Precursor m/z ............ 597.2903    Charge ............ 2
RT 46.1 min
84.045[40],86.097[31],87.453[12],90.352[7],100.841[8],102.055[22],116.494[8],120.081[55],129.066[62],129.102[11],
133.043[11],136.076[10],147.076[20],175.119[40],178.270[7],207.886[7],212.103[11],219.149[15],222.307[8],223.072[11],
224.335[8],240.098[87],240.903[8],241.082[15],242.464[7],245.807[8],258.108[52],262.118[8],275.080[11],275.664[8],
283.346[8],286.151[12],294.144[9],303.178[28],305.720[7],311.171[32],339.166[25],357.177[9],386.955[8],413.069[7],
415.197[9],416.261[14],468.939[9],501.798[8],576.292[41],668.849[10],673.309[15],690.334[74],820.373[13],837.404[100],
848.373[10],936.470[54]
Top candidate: QEIINFNC[+57.0215]R
Confidence: 80%
Explained peaks: 175.119 (y1) | 936.470 (y7) | 258.108 (b2) | 240.098 (b2-H2O) | 241.082 (b2-NH3) | 84.045 (Imm-E-H2O) | 86.097 (Imm-L/I) | 102.055 (Imm-E) | 120.081 (Imm-F) | 133.043 (Imm-C(cam))

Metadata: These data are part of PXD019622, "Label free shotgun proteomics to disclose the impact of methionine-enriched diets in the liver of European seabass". Material from Dicentrarchus labrax was analysed. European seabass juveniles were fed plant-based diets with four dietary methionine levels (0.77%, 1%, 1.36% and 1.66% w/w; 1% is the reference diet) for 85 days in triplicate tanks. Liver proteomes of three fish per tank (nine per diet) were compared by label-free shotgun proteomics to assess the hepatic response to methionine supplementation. Experimental condition: material: liver; time: 85 days of feeding. Peptides were produced with trypsin as the protease. Run on Q Exactive.